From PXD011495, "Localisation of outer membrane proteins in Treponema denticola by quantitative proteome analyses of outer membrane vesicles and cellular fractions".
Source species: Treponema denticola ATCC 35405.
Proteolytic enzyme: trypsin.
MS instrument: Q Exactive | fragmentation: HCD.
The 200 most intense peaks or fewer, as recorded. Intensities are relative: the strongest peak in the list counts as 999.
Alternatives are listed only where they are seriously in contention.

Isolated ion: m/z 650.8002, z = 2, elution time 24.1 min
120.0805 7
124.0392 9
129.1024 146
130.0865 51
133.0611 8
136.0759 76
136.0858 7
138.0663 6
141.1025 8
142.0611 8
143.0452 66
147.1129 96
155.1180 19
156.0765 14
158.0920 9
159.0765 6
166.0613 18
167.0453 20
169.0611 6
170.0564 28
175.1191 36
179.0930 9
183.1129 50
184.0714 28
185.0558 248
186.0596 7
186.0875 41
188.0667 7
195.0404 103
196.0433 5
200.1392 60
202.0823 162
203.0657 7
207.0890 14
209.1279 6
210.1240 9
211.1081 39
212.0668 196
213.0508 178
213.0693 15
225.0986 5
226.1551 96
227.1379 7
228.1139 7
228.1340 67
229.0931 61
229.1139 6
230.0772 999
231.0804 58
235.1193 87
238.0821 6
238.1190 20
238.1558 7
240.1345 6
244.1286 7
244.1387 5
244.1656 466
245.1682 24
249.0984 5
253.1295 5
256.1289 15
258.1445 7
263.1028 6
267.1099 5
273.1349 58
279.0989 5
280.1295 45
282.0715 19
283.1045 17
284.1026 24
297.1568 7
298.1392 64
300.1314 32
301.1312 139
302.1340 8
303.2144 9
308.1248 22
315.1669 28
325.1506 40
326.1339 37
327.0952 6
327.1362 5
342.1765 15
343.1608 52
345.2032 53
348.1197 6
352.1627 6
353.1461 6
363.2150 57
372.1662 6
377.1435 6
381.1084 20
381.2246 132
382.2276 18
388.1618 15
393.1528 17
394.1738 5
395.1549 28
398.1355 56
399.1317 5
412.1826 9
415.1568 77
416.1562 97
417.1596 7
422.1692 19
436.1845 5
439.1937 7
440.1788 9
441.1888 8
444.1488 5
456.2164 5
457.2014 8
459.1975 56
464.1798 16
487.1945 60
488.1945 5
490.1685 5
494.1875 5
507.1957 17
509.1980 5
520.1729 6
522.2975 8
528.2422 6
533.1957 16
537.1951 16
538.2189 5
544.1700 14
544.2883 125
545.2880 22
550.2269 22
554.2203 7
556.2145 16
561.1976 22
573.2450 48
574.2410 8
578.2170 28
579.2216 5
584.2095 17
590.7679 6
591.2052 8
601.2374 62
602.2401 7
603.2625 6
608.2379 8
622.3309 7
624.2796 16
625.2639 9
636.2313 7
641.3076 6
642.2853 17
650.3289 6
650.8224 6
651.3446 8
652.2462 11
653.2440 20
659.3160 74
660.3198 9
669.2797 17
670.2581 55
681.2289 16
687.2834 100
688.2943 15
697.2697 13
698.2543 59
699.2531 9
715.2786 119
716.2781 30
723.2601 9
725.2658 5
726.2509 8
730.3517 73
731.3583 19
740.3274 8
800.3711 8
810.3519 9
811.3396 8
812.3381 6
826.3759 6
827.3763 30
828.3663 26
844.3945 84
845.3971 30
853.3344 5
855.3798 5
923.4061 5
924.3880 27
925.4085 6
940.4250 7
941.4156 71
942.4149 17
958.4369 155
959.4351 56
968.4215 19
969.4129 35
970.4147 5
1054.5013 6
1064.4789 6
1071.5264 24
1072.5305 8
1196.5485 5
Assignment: DNINNADYHPK
ID confidence: 99%
Modifications: none; Molecular formula: C55H81N17O20; Monoisotopic mass: 1299.5844 Da; Matched intensity: 65%; Backbone bonds with an ion: 9 of 10; Source protein: Conserved domain protein (TDE_2566, Q73JZ9); Protein positions: 366-376; Organism: Treponema denticola; Measured neutral mass: 1299.586 Da; Order taken from the database: D1-N2
Explained peaks: y1 +K = 147.1129; y2 +P = 244.1656; y3 +H = 381.2246; y4 +Y = 544.2883; y5 +D = 659.3160; y6 +A = 730.3517; y7 +N = 844.3945; y8 +N = 958.4369; y9 +I = 1071.5264; b2 +DN = 230.0772; b3 +I = 343.1608; b4 +N = 457.2014; b6 +NA = 642.2853; y1-H2O = 129.1024; y1-NH3 = 130.0865; y2-H2O = 226.1551; y2-NH3 = 227.1379; y3-H2O = 363.2150; y5-H2O = 641.3076; y7-NH3 = 827.3763; y8-H2O = 940.4250; y8-NH3 = 941.4156; y9-NH3 = 1054.5013; b2-H2O = 212.0668; b2-NH3 = 213.0508; b3-H2O = 325.1506; b3-NH3 = 326.1339; b4-H2O = 439.1937; b4-NH3 = 440.1788; b5-NH3 = 554.2203; b6-H2O = 624.2796; b6-NH3 = 625.2639; a2 = 202.0823; a3 = 315.1669; int. NA-CO = 158.0920; int. NA = 186.0875; int. NI-CO = 200.1392; int. NI = 228.1340; int. NN = 229.0931; int. HP = 235.1193; int. YH-CO = 273.1349; int. DY = 279.0989; int. NNA = 300.1314; int. YH = 301.1312; int. NIN = 342.1765; int. NNAD = 415.1568; int. DYH = 416.1562; int. NADY = 464.1798; int. ADYH = 487.1945; imm. Y = 136.0759; b2-H2O 13C = 213.0693; b2 13C = 231.0804; y2 13C = 245.1682; int. YH 13C = 302.1340; b3-NH3 13C = 327.1362; y3 13C = 382.2276; int. DYH 13C = 417.1596; int. ADYH 13C = 488.1945; y4 13C = 545.2880; y5 13C = 660.3198; y6 13C = 731.3583; y7 13C = 845.3971; y8-NH3 13C = 942.4149; y8 13C = 959.4351; y9 13C = 1072.5305